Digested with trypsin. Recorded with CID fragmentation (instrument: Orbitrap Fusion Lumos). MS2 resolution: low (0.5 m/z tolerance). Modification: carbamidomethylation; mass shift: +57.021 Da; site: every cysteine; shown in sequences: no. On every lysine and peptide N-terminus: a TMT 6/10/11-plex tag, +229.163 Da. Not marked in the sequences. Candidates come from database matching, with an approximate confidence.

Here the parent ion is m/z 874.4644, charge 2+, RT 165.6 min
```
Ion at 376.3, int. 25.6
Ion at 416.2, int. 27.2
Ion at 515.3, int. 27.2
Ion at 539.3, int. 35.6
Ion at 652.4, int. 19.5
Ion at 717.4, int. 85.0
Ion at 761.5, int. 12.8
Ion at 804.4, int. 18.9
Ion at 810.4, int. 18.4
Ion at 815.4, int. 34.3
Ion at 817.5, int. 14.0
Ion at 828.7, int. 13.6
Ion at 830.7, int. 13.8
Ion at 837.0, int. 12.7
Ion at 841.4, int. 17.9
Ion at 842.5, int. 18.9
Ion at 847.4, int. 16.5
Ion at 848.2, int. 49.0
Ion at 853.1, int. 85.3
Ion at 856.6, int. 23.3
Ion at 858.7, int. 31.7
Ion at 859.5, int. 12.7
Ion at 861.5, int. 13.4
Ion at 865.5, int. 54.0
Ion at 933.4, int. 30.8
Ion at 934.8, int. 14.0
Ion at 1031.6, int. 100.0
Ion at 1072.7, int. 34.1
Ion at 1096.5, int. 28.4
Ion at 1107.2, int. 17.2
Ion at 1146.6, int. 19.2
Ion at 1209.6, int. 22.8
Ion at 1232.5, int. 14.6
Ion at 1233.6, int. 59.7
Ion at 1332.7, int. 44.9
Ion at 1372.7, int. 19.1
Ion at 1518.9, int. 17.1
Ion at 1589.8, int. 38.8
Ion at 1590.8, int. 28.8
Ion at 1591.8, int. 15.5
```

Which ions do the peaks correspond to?
376.3 (y1 +K), 539.3 (y2 +Y), 652.4 (y3 +L), 815.4 (y4 +Y), 1031.6 (y6 +SE), 1146.6 (y7 +D), 1233.6 (y8 +S), 1332.7 (y9 +V), 416.2 (b1 +W), 515.3 (b2 +V), 717.4 (b4 +SD), 804.4 (b5 +S), 933.4 (b6 +E), 1096.5 (b7 +Y), 1209.6 (b8 +L), 1372.7 (b9 +Y), 865.5 (precursor-H2O 2+)

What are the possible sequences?
WVSDSEYLYK
ID confidence: 0.99

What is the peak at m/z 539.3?
At m/z 539.3 the ion is y2, which denotes the last 2 residues (YK), charge 1+.